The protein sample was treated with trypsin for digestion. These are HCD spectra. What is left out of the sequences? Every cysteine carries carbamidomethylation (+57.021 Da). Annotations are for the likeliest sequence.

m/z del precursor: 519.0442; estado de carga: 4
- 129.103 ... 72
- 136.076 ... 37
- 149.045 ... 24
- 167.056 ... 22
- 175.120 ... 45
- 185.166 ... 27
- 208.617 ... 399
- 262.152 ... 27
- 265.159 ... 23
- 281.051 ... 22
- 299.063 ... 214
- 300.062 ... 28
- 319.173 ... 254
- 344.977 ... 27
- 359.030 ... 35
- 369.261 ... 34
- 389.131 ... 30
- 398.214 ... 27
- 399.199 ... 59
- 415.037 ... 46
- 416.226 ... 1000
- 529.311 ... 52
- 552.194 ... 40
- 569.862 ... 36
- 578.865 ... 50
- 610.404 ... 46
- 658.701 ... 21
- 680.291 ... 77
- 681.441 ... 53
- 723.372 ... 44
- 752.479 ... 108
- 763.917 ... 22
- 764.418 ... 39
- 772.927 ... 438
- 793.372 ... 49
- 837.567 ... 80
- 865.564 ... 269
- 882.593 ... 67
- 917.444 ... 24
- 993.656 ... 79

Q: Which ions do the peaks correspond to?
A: 136.076 (imm(Y)); 175.120 (y1); 185.166 (a2); 208.617 (y4++); 262.152 (y2); 265.159 (y5++); 319.173 (y3); 369.261 (b3); 389.131 (internal SEGD); 398.214 (y4-H2O); 399.199 (y4-NH3); 416.226 (y4); 529.311 (y5); 569.862 (b10-H2O++); 578.865 (b10++); 610.404 (b5); 658.701 (y18+++); 681.441 (b6); 723.372 (y14-H2O++); 752.479 (b7); 763.917 (b14-H2O++); 764.418 (b14-NH3++); 772.927 (b14++); 837.567 (a8); 865.564 (b8); 993.656 (b9)

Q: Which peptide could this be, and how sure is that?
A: {"VLRLQAAIKYSEGDLPGSR": 0.99}

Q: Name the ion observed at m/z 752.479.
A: You are looking at b7 at m/z 752.479, which corresponds to the first 7 residues (VLRLQAA), charge 1+.

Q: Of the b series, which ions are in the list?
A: b3, b5, b6, b7, b8, b9, b10 and b14.

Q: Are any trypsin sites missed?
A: 2, C-terminal to R3 and K9.